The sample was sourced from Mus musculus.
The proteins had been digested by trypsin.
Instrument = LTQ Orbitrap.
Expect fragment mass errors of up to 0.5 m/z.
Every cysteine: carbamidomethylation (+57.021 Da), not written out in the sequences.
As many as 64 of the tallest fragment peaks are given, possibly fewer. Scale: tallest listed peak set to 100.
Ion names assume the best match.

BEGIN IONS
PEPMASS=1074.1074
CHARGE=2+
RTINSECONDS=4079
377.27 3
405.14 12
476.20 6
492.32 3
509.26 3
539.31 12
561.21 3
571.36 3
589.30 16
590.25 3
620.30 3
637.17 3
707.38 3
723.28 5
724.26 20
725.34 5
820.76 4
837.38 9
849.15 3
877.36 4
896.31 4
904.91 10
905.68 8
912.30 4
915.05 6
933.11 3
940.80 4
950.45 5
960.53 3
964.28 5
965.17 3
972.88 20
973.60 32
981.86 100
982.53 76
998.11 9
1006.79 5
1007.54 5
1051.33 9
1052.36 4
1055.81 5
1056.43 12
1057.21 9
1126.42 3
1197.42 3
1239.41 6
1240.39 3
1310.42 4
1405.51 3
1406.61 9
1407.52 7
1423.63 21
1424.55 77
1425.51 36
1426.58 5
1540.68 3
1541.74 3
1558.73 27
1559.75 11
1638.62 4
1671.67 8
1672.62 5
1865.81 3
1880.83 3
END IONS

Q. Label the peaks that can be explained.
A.
mz,ion
509.26,y5
637.17,y6 +Q
724.26,y7 +S
837.38,y8 +L
1051.33,y10 +TL
1424.55,y13 +PFE
1558.73,y14 +K[+6.0201]
1671.67,y15 +L
904.91,y16^2 +H
1865.81,y17 +G
981.86,y18^2 +P
476.20,b5
589.30,b6 +L
723.28,b7 +K[+6.0201]
1197.42,b11
1423.63,b13 +LL
1638.62,b15 +SQ
1880.83,b17 +NQ
998.11,b19^2 +GG
620.30,y6-17
1540.68,y14-18
972.88,y18-18^2
571.36,b6-18
561.21,a6
1406.61,b13-17 or y13-18
590.25,b6 isotope
725.34,y7 isotope
1052.36,y10 isotope
1425.51,y13 isotope
1559.75,y14 isotope
1672.62,y15 isotope

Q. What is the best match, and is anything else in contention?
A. ALPGHLK[+6.0201]PFETLLSQNQGGK[+6.0201] [0.99]

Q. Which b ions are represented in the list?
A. b5, b6, b7, b11, b13, b15, b17 and b19.

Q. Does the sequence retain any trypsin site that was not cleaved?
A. None were missed.

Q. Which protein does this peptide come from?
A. Glutathione S-transferase P 2 (Gstp2, P46425), residues 122 to 141 (other genes whose proteins hold it: 1).